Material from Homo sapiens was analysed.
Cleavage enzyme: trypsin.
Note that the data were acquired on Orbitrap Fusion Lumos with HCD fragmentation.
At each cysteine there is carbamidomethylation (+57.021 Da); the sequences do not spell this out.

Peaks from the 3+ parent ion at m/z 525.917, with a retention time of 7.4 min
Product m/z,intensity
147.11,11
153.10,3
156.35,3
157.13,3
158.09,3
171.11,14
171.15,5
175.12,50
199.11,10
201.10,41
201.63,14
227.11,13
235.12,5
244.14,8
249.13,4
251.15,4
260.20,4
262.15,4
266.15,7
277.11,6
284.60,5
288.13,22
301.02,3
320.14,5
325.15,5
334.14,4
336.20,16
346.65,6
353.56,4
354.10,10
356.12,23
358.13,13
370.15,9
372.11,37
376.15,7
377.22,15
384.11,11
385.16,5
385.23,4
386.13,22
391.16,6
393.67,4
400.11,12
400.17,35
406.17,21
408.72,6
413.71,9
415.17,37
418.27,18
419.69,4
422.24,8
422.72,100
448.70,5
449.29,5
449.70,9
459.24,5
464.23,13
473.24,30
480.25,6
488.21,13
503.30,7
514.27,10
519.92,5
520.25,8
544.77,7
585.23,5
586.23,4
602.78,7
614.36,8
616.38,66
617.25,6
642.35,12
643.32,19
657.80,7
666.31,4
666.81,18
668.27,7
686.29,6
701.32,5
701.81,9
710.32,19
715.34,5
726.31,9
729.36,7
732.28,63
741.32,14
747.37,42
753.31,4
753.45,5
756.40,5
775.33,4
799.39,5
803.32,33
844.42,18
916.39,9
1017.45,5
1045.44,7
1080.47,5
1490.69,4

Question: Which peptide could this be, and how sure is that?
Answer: SREDEDALEQ[Deamidated]ARR
Confidence: high
Lower-ranked matches: -

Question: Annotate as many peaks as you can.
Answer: 732.28 (b6), 175.12 (y1), 803.32 (b7), 643.32 (y5-NH3), 666.81 (y11²⁺), 201.63 (y3²⁺), 227.11 (b2-NH3), 488.21 (b4), 358.13 (b6-NH3²⁺), 514.27 (y4-NH3), 449.70 (b8-H2O²⁺), 916.39 (b8), 520.25 (prec-NH3³⁺), 244.14 (b2), 1045.44 (b9), 657.80 (y11-H2O²⁺), 266.15 (y4²⁺), 544.77 (y9²⁺), 617.25 (b5), 480.25 (y8²⁺), 756.40 (y6-NH3), 519.92 (prec-H2O³⁺), 1017.45 (a9), 701.32 (b12²⁺), 385.23 (y3-NH3), 158.09 (y1-NH3)